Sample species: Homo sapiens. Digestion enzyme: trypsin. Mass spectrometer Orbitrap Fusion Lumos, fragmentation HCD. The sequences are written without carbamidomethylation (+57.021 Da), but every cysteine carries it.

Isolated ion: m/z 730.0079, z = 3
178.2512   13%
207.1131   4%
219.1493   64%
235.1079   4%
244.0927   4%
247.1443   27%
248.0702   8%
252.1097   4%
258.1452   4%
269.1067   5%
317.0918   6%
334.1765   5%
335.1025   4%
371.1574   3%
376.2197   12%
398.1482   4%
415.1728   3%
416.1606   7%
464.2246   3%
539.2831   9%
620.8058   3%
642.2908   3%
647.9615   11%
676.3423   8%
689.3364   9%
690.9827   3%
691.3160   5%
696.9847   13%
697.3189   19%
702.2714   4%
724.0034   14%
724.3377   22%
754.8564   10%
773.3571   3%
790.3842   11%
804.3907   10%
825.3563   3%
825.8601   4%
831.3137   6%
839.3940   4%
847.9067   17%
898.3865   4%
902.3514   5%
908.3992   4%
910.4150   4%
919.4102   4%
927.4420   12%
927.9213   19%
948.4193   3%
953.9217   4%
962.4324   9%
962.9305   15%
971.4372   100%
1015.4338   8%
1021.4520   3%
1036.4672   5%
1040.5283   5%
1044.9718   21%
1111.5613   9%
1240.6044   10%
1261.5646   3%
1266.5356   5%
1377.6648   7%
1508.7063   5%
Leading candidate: VFSCSVMHEALHNHYTQK (almost certain, 99%)
Calculated monoisotopic mass: 2186.9990 Da | Precursor mass error: +1.3 ppm | Backbone bonds with an ion: 16 of 17 | Precursor neutral mass: 2187.002 Da | Termini: one end was not made by the enzyme | Order not shown by the fragments: T16-Q17
Ion assignments:
376.22  y3
539.28  y4
676.34  y5
790.38  y6
927.44  y7
464.22  y7++
1040.53  y8
1111.56  y9
1240.60  y10
620.81  y10++
1377.66  y11
689.34  y11++
1508.71  y12
754.86  y12++
804.39  y13++
847.91  y14++
927.92  y15++
971.44  y16++
647.96  y16+++
1044.97  y17++
696.98  y17+++
247.14  b2
334.18  b3
1261.56  b11
1021.45  b17++
258.15  y2-NH3
773.36  y6-NH3
910.42  y7-NH3
839.39  y14-NH3++
919.41  y15-NH3++
962.43  y16-H2O++
962.93  y16-NH3++
1036.47  y17-NH3++
898.39  b15-NH3++
219.15  a2
724.00  parent-H2O+++
724.34  parent-NH3+++
207.11  internal FS-CO
235.11  internal FS
248.07  internal SC
252.11  internal HN
269.11  internal MH
317.09  internal SCS-H2O
335.10  internal SCS
398.15  internal MHE
415.17  internal NHY
697.32  y17+++ M+1